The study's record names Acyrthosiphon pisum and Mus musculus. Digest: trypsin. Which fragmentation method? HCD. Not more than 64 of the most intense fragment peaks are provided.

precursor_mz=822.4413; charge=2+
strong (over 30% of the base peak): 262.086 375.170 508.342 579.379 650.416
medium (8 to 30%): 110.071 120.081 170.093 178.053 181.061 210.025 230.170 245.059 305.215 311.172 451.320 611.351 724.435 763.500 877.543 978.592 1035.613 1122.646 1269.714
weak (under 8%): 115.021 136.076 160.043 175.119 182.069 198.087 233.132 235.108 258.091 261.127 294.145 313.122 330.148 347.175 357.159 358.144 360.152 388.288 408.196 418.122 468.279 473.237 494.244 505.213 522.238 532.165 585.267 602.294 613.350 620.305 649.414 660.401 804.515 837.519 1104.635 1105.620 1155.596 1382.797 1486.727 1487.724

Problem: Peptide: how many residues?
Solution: Its length is 13 residues.

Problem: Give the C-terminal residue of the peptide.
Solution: Residue: lysine (K).

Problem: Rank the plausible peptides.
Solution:
1. NM[Oxidation]LFSGTNIAAGK[TMTpro] (confidence 99%)

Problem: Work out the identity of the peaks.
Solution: 451.320: y1, 508.342: y2, 579.379: y3, 650.416: y4, 763.500: y5, 877.543: y6, 978.592: y7, 1035.613: y8, 1122.646: y9, 1269.714: y10, 1382.797: y11, 262.086: b2, 375.170: b3, 522.238: b4, 1104.635: y9-H2O, 1105.620: y9-NH3, 198.087: b2-CH4SO, 245.059: b2-NH3, 311.172: b3-CH4SO, 357.159: b3-H2O, 358.144: b3-NH3, 505.213: b4-NH3, 602.294: b6-CH4SO, 347.175: a3, 494.244: a4, 233.132: int. M[Oxidation]L-CO, 235.108: int. FS, 261.127: int. M[Oxidation]L, 360.152: int. SGTN, 408.196: int. M[Oxidation]LF, 120.081: Imm-F, 305.215: tag ion